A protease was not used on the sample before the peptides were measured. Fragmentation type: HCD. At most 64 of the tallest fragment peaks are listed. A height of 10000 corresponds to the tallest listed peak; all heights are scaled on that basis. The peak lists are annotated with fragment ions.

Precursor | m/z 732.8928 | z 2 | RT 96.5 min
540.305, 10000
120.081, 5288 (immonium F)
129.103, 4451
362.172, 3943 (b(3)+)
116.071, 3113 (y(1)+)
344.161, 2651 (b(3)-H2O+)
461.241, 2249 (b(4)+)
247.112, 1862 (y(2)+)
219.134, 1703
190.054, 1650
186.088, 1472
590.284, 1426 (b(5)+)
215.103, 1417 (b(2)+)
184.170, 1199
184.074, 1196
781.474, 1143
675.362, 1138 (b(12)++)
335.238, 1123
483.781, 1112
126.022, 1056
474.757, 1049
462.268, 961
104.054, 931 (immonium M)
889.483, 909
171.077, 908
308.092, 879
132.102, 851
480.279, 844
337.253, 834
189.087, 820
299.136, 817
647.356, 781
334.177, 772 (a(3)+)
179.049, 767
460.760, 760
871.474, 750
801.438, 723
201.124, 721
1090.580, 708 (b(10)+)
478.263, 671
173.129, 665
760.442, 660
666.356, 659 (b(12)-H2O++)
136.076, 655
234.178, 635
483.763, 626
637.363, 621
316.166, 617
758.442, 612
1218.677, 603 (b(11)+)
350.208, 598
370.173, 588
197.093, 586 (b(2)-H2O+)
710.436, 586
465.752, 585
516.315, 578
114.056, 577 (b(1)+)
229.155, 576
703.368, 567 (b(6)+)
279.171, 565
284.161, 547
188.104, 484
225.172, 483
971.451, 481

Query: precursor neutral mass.
Subtract 1.00728 from the m/z and multiply the result by 2: 1463.771 Da.

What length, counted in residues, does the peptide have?
Residues: 13.

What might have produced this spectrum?
(ac)-ATFVELSTKAKMP
Confidence: 99%